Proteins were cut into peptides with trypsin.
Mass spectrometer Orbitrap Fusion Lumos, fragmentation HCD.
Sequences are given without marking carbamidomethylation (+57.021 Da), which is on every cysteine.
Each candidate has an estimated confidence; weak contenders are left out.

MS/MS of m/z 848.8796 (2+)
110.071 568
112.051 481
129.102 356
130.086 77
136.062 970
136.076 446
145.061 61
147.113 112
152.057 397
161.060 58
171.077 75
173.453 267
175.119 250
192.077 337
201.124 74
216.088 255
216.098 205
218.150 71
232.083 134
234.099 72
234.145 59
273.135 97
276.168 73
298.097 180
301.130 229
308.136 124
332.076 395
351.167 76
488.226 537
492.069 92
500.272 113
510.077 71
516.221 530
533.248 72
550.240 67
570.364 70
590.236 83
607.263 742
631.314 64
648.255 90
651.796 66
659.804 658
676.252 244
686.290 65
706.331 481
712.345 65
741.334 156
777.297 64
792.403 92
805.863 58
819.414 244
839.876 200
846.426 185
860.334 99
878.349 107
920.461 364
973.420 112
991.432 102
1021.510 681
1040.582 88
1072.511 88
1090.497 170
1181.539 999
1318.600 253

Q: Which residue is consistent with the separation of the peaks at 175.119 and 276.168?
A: Peak-to-peak difference 101.049; matches threonine (T), residue mass 101.048.

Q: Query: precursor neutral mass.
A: Computed: 1695.745 Da. Method: (m/z − 1.00728) × 2.

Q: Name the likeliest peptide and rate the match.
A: SGAYHCTTIVGCNTR (99%)

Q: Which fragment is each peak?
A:
110.071,H immonium
136.076,Y immonium
145.061,b2
175.119,y1
216.098,b3
273.135,int(YH-CO)
276.168,y2
298.097,int(HC)
301.130,int(YH)
488.226,a5
516.221,b5
550.240,y4
590.236,y5-NH3
607.263,y5
648.255,a6
659.804,y11 2+
676.252,b6
706.331,y6
741.334,y12 2+
777.297,b7
819.414,y7
839.876,precursor-H2O 2+
860.334,b8-H2O
878.349,b8
920.461,y8
973.420,b9-H2O
991.432,b9
1021.510,y9
1090.497,b10
1181.539,y10
1318.600,y11

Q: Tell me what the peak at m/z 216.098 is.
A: m/z 216.098 = b3; the first 3 residues (SGA), charge 1+.